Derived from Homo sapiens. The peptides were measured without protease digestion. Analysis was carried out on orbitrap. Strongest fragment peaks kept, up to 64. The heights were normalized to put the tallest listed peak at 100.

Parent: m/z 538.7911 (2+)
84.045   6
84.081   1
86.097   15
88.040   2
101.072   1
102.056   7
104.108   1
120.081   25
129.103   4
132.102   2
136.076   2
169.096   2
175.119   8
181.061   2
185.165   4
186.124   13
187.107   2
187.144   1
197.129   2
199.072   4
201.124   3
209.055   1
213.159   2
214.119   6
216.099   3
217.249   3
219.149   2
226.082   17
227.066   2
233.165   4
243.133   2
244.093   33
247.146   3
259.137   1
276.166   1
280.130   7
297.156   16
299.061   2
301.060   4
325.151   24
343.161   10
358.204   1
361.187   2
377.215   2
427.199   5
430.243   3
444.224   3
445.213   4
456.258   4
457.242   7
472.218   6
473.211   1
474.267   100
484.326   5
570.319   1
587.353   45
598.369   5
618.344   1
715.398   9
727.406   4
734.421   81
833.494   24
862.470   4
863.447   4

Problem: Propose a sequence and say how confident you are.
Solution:
1) ENVFLPTTR [confident]

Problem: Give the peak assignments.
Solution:
  474.267 y4
  734.421 y6
  587.353 y5
  244.093 b2
  120.081 immonium F
  325.151 b3-H2O
  833.494 y7
  226.082 b2-H2O
  86.097 immonium L/I
  186.124 int(NV-CO)
  343.161 b3
  175.119 y1
  102.056 a1
  457.242 y4-NH3
  472.218 b4-H2O
  214.119 int(NV)
  84.045 immonium E-H2O
  456.258 y4-H2O
  247.146 int(VF)
  216.099 a2
  361.187 int(NVF)
  227.066 b2-NH3
  219.149 int(VF-CO)
  377.215 y3
  259.137 y2-NH3
  276.166 y2

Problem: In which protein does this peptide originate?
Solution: NHS-like protein 1 (NHSL1, Q5SYE7), residues 90 to 98.

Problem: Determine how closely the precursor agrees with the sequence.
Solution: Calculation gives m/z 538.7904, hence an error of +1.3 ppm.

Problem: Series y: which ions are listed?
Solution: y1, y2, y3, y4, y5, y6 and y7.

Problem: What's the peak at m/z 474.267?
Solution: The peak at m/z 474.267 is assigned to y4, which represents the last 4 residues (PTTR), charge 1+.